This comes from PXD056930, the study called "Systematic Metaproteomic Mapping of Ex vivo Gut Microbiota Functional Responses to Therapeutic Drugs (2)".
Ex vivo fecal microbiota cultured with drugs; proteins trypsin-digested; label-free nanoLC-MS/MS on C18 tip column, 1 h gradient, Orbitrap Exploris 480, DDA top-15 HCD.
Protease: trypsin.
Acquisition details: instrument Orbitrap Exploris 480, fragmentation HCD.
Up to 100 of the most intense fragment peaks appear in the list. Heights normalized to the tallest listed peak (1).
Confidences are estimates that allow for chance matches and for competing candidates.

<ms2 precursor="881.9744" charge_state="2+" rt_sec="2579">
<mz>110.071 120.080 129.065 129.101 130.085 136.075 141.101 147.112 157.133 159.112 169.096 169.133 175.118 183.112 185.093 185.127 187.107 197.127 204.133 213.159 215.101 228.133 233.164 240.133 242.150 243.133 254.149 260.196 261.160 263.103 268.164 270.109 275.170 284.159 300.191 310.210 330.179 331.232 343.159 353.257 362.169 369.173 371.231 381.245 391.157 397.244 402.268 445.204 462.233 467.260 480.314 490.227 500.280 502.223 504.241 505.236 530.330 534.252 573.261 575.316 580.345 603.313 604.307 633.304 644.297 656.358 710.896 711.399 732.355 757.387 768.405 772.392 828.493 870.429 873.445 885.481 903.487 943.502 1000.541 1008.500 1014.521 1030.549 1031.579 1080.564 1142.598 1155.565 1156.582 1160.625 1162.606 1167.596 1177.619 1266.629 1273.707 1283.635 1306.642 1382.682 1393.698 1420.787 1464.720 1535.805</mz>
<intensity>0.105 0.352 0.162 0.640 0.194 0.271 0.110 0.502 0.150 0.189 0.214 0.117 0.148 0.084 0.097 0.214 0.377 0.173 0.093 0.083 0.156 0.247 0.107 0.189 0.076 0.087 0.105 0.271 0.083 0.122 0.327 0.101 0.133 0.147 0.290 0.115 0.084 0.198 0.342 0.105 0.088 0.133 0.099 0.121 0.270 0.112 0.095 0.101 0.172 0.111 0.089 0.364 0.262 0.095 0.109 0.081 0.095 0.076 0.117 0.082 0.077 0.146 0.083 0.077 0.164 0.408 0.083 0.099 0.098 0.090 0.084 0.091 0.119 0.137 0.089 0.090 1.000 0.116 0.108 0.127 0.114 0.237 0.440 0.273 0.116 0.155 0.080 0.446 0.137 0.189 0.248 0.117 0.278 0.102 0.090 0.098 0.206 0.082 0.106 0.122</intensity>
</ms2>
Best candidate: GAVDFIEKPFEQAALK
Reliability: 99%
Other possibilities: none
Mods: none | Chemical formula: C82H127N19O24 | Calculated mass: 1761.9301 Da | Precursor error: +2.3 ppm | Share of listed intensity explained: 41% | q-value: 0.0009 | Residues the ladder does not order: G1-A2, P9-E11
Interpreted peaks: [(120.08, "Imm-F"), (129.07, "b(2)"), (129.10, "y(1)-H2O"), (130.09, "y(1)-NH3"), (147.11, "y(1)"), (228.13, "b(3)"), (260.20, "y(2)"), (331.23, "y(3)"), (343.16, "b(4)"), (362.17, "int VDF"), (402.27, "y(4)"), (462.23, "a(5)"), (490.23, "b(5)"), (530.33, "y(5)"), (573.26, "int PFEQA"), (575.32, "a(6)"), (603.31, "b(6)"), (644.30, "int PFEQAA"), (710.90, "y(12)²⁺"), (711.40, "y(12)²⁺ isotope"), (732.36, "b(7)"), (768.41, "y(13)²⁺"), (885.48, "y(8)-H2O"), (903.49, "y(8)"), (1031.58, "y(9)"), (1160.63, "y(10)"), (1273.71, "y(11)"), (1420.79, "y(12)"), (1535.81, "y(13)")]